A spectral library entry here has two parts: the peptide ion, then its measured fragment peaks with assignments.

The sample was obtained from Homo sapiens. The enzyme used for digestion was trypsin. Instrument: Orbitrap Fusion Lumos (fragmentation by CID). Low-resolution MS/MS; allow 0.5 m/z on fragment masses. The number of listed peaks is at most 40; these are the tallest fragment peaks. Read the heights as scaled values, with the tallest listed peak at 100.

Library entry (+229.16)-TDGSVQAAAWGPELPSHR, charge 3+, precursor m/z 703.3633
	445.0 <100>
	892.5 <85> [y8]
	480.5 <81>
	893.5 <72>
	835.5 <70> [y7]
	496.3 <62> [y4]
	1030.6 <62> [b9]
	836.5 <56>
	1031.5 <56>
	637.7 <54> [b11²⁺]
	516.1 <45> [b9²⁺]
	609.3 <43> [y5 or b10²⁺]
	540.2 <39> [y9²⁺]
	1079.5 <37>
	418.5 <31>
	409.5 <29> [b6²⁺ or y7-H2O²⁺]
	1078.5 <27> [y9]
	497.3 <21> [y4+i]
	959.6 <21> [b8]
	1217.6 <20>
	446.7 <20>
	672.0 <18>
	960.5 <16> [b8+i]
	1274.6 <16>
	689.4 <14> [b5]
	575.6 <14> [y10²⁺]
	1216.6 <14> [b10]
	447.4 <13>
	345.4 <13> [b5²⁺]
	817.5 <13> [b6]
	590.4 <13> [b4]
	1150.6 <12>
	610.5 <11>
	336.3 <11>
	572.4 <11> [b4-H2O]
	888.5 <10> [b7]
	1273.6 <10> [b11]
	968.1 <10>
	811.9 <9>
	1149.6 <8> [y10]
Conf.: almost certain, 99%